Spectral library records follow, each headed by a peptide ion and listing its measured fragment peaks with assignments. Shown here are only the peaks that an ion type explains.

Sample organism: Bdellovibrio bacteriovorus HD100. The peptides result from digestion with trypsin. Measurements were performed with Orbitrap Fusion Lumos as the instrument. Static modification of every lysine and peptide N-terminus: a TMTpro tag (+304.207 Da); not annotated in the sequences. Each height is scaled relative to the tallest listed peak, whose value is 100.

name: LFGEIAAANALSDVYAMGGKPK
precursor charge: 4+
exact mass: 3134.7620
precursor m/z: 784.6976
peak	MZ	height	ion
1	257.124	10	int. AAN
2	305.214	12	whole tag
3	328.162	8	int. AAAN
4	418.299	12	b1
5	451.320	26	y1
6	519.352	16	y4++
7	547.351	17	b2-H2O
8	547.862	40	y5++
9	548.371	100	y2
10	613.382	28	y6++
11	622.388	10	b3
12	648.900	25	y7++
13	678.396	9	int. MGGK
14	730.432	36	y8++
15	730.934	48	y8++ M+1
16	751.430	94	b4
17	779.969	9	y9++
18	780.469	11	y9++ M+1
19	837.477	10	y10++
20	837.981	14	y10++ M+1
21	864.514	40	b5
22	880.994	25	y11++
23	881.496	29	y11++ M+1
24	935.556	46	b6
25	937.541	15	y12++
26	1006.586	21	b7
27	1077.619	13	b8
28	1094.722	13	y5
Estimated confidence: secure, 99%

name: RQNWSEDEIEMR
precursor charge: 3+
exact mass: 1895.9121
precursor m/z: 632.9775
peak	MZ	height	ion
1	175.119	40	y1
2	289.132	13	y2-NH3
3	306.159	100	y2
4	435.201	11	y3
5	548.285	29	y4
6	553.288	11	b6++
7	610.802	68	b7++
8	675.323	81	b8++
9	677.328	54	y5
10	686.392	24	b3-NH3
11	731.865	28	b9++
12	792.355	27	y6
13	796.387	41	b10++
14	921.395	21	y7
15	1008.429	30	y8
16	1194.519	16	y9
17	1308.557	10	y10
Estimated confidence: secure, 99%

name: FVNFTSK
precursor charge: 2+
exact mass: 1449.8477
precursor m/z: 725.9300
peak	MZ	height	ion
1	305.213	34	whole tag
2	424.287	32	a1
3	451.318	38	y1
4	452.281	100	b1
5	523.354	13	a2
6	538.350	45	y2
7	551.349	49	b2
8	639.397	46	y3
9	665.392	53	b3
10	784.467	20	a4
11	786.465	33	y4
12	812.460	48	b4
13	900.508	50	y5
14	913.506	26	b5
15	999.577	43	y6
16	1000.540	15	b6
Estimated confidence: secure, 99%

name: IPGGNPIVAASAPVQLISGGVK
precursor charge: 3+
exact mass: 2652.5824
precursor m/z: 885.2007
peak	MZ	height	ion
1	305.214	7	whole tag
2	310.211	6	int. PIV
3	325.186	33	int. NPI
4	326.146	8	int. PGGN
5	390.303	8	a1
6	418.298	57	b1
7	438.270	22	int. PVQL
8	451.319	46	y1
9	550.386	10	y2
10	607.409	17	y3
11	664.430	39	y4
12	743.436	100	b5
13	751.462	60	y5
14	864.546	28	y6
15	953.572	17	b7
16	977.630	12	y7
17	1052.641	14	b8
18	1105.688	6	y8
19	1123.677	10	b9
20	1194.713	9	b10
21	1281.748	6	b11
22	1301.809	29	y10
23	1334.774	11	b12-H2O
24	1352.782	11	b12
Estimated confidence: secure, 99%